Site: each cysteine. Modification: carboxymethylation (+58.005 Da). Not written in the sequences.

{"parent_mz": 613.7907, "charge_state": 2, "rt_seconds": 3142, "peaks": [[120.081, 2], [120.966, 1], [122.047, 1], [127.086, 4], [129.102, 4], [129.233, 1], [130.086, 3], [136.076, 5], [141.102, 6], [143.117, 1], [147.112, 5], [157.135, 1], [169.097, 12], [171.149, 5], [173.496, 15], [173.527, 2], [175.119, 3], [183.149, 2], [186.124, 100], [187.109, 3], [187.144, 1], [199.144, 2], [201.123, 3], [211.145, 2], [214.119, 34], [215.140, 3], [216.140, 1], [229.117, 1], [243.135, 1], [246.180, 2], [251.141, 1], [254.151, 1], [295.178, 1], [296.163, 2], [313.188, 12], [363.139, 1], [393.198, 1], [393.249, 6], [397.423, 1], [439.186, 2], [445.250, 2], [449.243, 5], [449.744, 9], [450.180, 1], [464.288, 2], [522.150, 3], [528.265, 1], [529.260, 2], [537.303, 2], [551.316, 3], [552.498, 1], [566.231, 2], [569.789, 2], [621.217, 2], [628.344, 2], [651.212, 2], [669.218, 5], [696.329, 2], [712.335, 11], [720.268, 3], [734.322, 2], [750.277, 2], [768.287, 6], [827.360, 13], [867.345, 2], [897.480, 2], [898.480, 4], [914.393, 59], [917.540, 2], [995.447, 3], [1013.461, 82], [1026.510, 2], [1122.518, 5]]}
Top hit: NVVSDCSAFVK
P(correct): 99%
Alternatives: none in contention
Modified residues: only the fixed ones | Chemical formula: C52H83N13O19S | Calculated monoisotopic mass: 1225.5649 Da | Mass error: +1.6 ppm | Matched intensity: 73%
Fragment assignments: 120.081 (imm(F)), 129.102 (y1-H2O), 130.086 (y1-NH3), 147.112 (y1), 169.097 (int. VS-H2O), 171.149 (int. VV-CO), 186.124 (a2), 187.109 (int. VS), 199.144 (int. VV), 214.119 (b2), 246.180 (y2), 295.178 (b3-H2O), 296.163 (b3-NH3), 313.188 (b3), 393.249 (y3), 464.288 (y4), 551.316 (y5), 712.335 (y6), 827.360 (y7), 914.393 (y8), 995.447 (y9-H2O), 1013.461 (y9)

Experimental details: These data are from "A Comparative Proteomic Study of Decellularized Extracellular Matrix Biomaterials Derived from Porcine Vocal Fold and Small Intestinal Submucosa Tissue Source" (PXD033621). Organism: Sus scrofa. The sample: material: vocal fold; treatment: decellularized. Proteolysis: trypsin. Instrument = Orbitrap Fusion.